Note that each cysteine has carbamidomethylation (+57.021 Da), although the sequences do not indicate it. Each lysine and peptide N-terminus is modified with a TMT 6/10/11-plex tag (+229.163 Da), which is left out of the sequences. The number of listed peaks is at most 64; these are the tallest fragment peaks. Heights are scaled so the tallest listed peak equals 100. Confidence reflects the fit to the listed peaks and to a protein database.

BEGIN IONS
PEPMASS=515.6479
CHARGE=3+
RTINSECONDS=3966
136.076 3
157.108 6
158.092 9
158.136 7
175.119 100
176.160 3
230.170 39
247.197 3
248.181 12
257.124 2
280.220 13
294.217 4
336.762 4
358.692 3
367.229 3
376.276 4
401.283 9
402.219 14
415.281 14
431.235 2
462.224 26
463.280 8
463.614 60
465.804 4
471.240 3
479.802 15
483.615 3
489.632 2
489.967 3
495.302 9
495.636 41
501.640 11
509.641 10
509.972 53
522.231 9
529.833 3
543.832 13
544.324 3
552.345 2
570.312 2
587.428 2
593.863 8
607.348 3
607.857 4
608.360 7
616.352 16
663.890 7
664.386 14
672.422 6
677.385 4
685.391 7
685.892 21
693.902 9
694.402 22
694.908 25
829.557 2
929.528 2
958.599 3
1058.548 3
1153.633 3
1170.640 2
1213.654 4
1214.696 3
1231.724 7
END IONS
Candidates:
1) KLEEQQRR 0.98
Modifications: only the fixed ones | Precursor mass error: +1.2 ppm | Bond coverage: 6 of 7 | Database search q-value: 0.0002 | From protein: Nucleobindin-1 (NUCB1, Q02818) | Residues: 205-212 | Organism: Homo sapiens | Measured neutral mass: 1543.922 Da | Order not shown by the fragments: L2-E3
Assigned peaks: {"y1-H2O": 157.108, "y1-NH3": 158.092, "y1": 175.119, "tag ion": 230.170, "b1++": 294.217, "y5++": 358.692, "b3++": 415.281, "y7-NH3++": 471.240, "b4++": 479.802, "p-H2O+++": 509.641, "p-NH3+++": 509.972, "b5++": 543.832, "y4-NH3": 570.312, "b1": 587.428, "b6++": 607.857, "b3": 829.557, "b4": 958.599}

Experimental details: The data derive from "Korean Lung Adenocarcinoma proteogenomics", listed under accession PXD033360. Source organism: Homo sapiens. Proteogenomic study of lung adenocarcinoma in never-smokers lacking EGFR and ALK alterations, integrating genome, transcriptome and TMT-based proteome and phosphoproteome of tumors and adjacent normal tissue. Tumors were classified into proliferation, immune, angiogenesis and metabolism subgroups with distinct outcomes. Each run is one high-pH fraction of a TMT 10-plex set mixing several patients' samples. Sample conditions: material: lung tissue; clinical group: never-smoker lung adenocarcinoma without EGFR or ALK alteration; extract: tryptic peptides, high-pH reversed-phase fraction, global proteome; fraction: 1. The proteins had been digested by trypsin. Instrument: Q Exactive (fragmentation by HCD).